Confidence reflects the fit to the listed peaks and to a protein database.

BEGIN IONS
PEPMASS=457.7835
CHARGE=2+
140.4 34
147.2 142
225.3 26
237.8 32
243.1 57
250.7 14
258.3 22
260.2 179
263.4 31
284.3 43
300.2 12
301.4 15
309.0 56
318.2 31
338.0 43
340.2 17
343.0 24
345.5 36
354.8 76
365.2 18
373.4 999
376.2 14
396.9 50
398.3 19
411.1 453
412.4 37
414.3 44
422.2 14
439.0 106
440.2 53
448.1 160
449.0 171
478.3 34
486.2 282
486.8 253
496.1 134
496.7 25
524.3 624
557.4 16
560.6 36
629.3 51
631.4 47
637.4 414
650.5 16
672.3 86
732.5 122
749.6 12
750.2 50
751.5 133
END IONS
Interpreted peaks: 373.4 [y3+] | 524.3 [b5-H2O+] | 411.1 [b4-H2O+] | 637.4 [b6-H2O+] | 486.2 [y4+] | 260.2 [y2+] | 449.0 [precursor-H2O++] | 147.2 [y1+] | 672.3 [y6+]
Peptide call: EIDALLIK [very strong]
Calculated monoisotopic mass: 913.5484 Da | Precursor error: +4.4 ppm | Backbone bonds with an ion: 5 of 7 | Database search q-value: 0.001 | Neutral mass: 913.552 Da | Order taken from the database: E1-I2, D3-A4

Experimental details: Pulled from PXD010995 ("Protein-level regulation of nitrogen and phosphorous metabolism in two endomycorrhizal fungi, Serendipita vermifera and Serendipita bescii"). The biological source of the sample is Serendipita vermifera MAFF 305830. Conditions of this sample: method: 2D LC-MS/MS, LTQ Orbitrap. The enzyme used for digestion was trypsin. MS2 resolution: low (0.5 m/z tolerance).